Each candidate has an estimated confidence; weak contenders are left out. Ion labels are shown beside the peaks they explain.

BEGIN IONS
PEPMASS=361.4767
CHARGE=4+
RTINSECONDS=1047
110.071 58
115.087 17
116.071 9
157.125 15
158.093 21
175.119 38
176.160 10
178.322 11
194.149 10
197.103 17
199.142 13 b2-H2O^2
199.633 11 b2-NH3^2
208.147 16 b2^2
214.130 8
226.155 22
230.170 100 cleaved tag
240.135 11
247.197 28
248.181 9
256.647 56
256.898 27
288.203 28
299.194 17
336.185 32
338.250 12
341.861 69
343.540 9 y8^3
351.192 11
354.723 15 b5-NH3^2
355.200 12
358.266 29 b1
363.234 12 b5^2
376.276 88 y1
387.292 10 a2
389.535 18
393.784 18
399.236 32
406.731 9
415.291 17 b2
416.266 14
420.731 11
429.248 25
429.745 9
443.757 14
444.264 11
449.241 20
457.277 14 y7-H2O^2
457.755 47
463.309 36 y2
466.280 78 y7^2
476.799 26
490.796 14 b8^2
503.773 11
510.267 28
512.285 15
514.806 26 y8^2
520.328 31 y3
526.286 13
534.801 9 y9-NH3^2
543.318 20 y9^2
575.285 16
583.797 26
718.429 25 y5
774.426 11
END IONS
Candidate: [TMT6plex]-KGPGRPTGSK[TMT6plex]
Certainty: tentative, 45%
Also possible: K[TMT6plex]GPGRPTGSK[TMT6plex] (tentative, 40%); something else (doubtful, 15%)
Taxon: Homo sapiens | Observed mass: 1441.878 Da

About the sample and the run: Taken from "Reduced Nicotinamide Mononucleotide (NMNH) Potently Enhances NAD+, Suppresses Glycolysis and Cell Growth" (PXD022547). The specimen is from Homo sapiens. The sample: material: cultured cells. Protease used: trypsin. These are HCD spectra acquired on Orbitrap Fusion Lumos.